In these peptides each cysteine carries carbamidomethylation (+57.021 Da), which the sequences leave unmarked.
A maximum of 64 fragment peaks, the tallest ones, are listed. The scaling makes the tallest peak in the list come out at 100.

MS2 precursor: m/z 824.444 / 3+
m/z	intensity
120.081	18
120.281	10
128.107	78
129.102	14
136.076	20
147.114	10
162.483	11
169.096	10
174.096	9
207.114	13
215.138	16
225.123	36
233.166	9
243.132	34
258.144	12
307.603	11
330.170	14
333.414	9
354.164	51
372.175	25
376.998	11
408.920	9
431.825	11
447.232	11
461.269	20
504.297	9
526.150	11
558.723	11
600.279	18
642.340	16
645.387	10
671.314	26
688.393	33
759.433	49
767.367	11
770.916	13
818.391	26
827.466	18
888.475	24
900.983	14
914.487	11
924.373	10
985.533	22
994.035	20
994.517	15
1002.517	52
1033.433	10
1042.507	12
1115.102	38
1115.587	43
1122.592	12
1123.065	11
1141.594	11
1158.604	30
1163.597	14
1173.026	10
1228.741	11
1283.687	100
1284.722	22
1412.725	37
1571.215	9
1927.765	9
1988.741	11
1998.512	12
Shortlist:
1) (+42.01)-ISELDAFLKEPALNEANLSNLK, probability 90%
Modified residues: acetylation on the N-terminus | Molecular formula: C110H179N27O37 | Theoretical neutral mass: 2470.2955 Da | Source protein: Proteasome activator complex subunit 1 (PSME1, Q06323) | Protein positions: 37-58 | Organism: Homo sapiens | Precursor neutral mass: 2470.310 Da | Order taken from the database: P11-A12, N17-L18, S19-L21
Ions assigned:
120.081: F immonium
128.107: a1
129.102: y1-18
147.114: y1
169.096: int(PA)
215.138: a2
225.123: b2-18
243.132: b2
258.144: int(KE)
354.164: b3-18
372.175: b3
461.269: y4
600.279: b5
642.340: y12^2+
671.314: b6
688.393: y6
759.433: y7
770.916: y14^2+
818.391: b7
827.466: y15^2+
888.475: y8
900.983: y16^2+
994.035: y18^2+
1002.517: y9
1115.102: y20^2+
1115.587: y10
1158.604: y21^2+
1283.687: y12
1412.725: y13

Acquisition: Sampled organism(s): Homo sapiens. For digestion, trypsin was used. Method used for fragmentation: HCD.